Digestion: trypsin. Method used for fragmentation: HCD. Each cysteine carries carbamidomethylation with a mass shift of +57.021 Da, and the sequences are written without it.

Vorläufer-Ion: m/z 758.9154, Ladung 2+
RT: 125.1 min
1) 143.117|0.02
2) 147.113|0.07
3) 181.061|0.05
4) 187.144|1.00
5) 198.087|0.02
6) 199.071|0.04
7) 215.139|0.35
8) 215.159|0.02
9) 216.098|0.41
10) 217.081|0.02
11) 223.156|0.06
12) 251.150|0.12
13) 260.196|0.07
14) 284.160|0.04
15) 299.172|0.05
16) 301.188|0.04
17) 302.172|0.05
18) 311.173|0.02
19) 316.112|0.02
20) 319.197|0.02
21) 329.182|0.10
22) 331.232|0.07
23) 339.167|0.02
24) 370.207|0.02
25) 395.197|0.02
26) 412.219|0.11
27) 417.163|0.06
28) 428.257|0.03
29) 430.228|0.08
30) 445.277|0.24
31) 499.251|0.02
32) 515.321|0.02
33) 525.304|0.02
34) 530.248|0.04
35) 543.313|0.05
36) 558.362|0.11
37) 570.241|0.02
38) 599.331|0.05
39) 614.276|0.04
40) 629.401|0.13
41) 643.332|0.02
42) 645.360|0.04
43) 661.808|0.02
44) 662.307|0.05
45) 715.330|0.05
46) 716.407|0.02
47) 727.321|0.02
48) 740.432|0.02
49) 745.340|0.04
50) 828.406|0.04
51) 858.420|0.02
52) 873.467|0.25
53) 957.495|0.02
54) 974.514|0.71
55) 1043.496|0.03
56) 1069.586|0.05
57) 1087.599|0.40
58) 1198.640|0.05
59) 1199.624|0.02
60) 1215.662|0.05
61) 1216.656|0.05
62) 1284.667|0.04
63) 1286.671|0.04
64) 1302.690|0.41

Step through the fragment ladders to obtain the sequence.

The precursor's neutral mass is 1515.816 Da, given m/z 758.9154 and charge 2+.

y series, C-terminal residue first, counted from water plus a proton (19.018):
y1 147.113: +128.095 = K
y2 260.196: +113.083 = L/I
y3 331.232: +71.036 = A
y4 445.277: +114.045 = N
y5 558.362: +113.085 = L/I
y6 629.401: +71.039 = A
y8 873.467: +244.066 = maybe D + E; order not shown
y9 974.514: +101.047 = T
y10 1087.599: +113.085 = L/I
y11 1215.662: +128.063 = Q
y12 1302.690: +87.028 = S
From the last y ion to the intact peptide (MH+): 214.13 = maybe L/I + T; order not shown

b-ion ladder, read starting at the N-terminus, from a single proton (1.007):
b2 215.139: +214.132 = maybe L/I + T; order not shown
b3 302.172: +87.033 = S
b4 430.228: +128.056 = Q
b5 543.313: +113.085 = L/I

Reading, N- to C-terminus: [214.132]SQLT[244.066]ALNALK (unresolved stretches are given as masses). Each L may be isoleucine.

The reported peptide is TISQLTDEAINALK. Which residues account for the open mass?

214.132 Da is TI, whose residues add up to 214.132.
244.066 Da is DE, whose residues add up to 244.070.
The whole peptide comes to 1515.814 Da, against 1515.816 measured.

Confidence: very high, 98%
What each peak is: [(187.14, "a2"), (974.51, "y9"), (216.10, "internal-SQ"), (1302.69, "y12"), (1087.60, "y10"), (215.14, "b2"), (873.47, "y8"), (445.28, "y4"), (629.40, "y6"), (558.36, "y5"), (412.22, "b4-H2O"), (329.18, "internal-ISQ"), (430.23, "b4"), (331.23, "y3"), (147.11, "y1"), (260.20, "y2"), (417.16, "internal-TDEA"), (599.33, "y11-H2O^2"), (299.17, "internal-AIN"), (1069.59, "y10-H2O"), (302.17, "b3"), (1216.66, "y11 13C"), (1215.66, "y11"), (543.31, "b5"), (1198.64, "y11-NH3"), (1284.67, "y12-H2O"), (284.16, "b3-H2O"), (199.07, "internal-TD-H2O"), (643.33, "y12-NH3^2"), (525.30, "b5-H2O"), (515.32, "a5"), (316.11, "internal-DEA"), (311.17, "internal-ISQ-H2O"), (198.09, "internal-SQ-H2O"), (217.08, "internal-TD"), (957.50, "y9-NH3"), (740.43, "y7-H2O"), (370.21, "internal-AINA")]